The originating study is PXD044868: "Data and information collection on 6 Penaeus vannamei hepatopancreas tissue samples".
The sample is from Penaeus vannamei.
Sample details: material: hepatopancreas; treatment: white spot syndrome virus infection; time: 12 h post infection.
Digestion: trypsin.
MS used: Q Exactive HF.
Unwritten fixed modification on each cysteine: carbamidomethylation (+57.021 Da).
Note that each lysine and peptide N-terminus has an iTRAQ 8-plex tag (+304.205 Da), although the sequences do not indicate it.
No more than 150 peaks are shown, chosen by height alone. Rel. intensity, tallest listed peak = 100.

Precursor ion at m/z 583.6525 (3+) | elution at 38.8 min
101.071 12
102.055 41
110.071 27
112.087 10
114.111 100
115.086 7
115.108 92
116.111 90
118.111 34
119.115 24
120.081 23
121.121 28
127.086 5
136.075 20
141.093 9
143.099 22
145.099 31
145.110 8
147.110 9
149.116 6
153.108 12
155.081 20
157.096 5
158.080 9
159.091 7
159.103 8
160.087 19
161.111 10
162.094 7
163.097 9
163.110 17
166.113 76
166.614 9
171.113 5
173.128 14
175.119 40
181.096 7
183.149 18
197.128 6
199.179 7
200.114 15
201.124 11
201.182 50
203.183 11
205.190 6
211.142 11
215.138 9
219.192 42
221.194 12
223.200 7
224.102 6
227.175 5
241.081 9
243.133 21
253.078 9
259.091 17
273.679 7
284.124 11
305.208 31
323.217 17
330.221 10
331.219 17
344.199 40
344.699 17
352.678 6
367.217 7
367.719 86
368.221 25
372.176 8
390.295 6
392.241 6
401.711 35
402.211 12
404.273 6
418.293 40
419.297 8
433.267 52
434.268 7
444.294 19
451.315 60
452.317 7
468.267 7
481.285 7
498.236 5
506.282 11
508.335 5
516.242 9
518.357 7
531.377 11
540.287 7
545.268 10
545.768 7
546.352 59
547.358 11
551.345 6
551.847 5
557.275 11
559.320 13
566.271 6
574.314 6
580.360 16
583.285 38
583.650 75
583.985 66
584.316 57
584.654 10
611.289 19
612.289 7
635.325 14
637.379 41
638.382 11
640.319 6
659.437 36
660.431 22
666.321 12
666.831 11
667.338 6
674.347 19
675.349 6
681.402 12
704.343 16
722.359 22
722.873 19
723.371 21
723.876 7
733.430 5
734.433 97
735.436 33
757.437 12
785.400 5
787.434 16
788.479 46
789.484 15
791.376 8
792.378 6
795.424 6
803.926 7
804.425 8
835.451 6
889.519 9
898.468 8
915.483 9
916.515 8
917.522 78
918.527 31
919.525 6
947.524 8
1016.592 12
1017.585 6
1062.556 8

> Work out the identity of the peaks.
y1 +R at 175.12; y2 +R at 331.22; y2(2+) at 166.11; y4 +QD at 574.31; y5(2+) +I at 344.20; y6(2+) +D at 401.71; y9(2+) +TAD at 545.27; y11(2+) +LE at 666.32; b1 +I at 418.29; b2 +L at 531.38; b3 +E at 660.43; b6 +TAD at 947.52; b7 +D at 1062.56; y4-17 at 557.28; y6-17 at 785.40; a1 at 390.30; p(3+) at 583.65; imm. Q at 101.07; imm. E at 102.06; imm. R-17 at 112.09; reporter ion at 114.11; reporter ion at 115.11; reporter ion at 116.11; reporter ion at 118.11; reporter ion at 119.12; reporter ion at 121.12; y2(2+)+i at 166.61; y5(2+)+i at 344.70; y6(2+)+i at 402.21; b1+i at 419.30; y9(2+)+i at 545.77; p(3+)+i at 583.99; p(3+)+2i at 584.32; p(3+)+3i at 584.65

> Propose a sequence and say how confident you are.
ILETADDIQDRR 99%
Probably mixed in: QLLEEVPGEK [z=3] - y1 at 451.32; b2 at 546.35; y2 at 580.36; y3 at 637.38; b3 at 659.44; y4 at 734.43; b4 at 788.48; b5 at 917.52; b6 at 1016.59